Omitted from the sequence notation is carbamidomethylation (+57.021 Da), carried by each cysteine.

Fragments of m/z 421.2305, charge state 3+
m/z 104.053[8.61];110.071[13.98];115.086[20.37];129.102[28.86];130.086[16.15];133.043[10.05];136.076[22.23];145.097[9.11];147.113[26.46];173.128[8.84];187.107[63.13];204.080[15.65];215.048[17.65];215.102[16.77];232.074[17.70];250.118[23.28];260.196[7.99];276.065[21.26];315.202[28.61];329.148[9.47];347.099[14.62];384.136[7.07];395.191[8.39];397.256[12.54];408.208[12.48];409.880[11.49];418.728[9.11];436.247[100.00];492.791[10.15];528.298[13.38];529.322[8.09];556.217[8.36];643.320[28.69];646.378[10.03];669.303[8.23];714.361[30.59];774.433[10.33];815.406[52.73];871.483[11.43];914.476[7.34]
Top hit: NYLPQELKEK
Estimated confidence: 0.99
Modified residues: none | Calculated monoisotopic mass: 1260.6714 Da | Error: -1.4 ppm | Matched intensity: 34% | Cleavages seen: 5 of 9 | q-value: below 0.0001 | Neutral mass: 1260.670 Da
Matched peaks:
m/z 129.102: y1-H2O
m/z 130.086: y1-NH3
m/z 136.076: imm. Y
m/z 147.113: y1
m/z 250.118: a2
m/z 436.247: y7²⁺
m/z 492.791: y8²⁺
m/z 646.378: y5
m/z 774.433: y6
m/z 871.483: y7
Apparently also in the isolation window: ACDVTADMHIK (3+, m/z 420.86): b2 232.074, y2 260.196, b3 347.099, y3 397.256, y4 528.298, y5 643.320, y6 714.361, y7 815.406, y8 914.476

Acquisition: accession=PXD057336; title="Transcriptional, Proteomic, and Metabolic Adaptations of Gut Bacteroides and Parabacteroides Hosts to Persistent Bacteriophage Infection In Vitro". The protease here was trypsin. Precursors were fragmented using HCD; instrument: Orbitrap Exploris 480.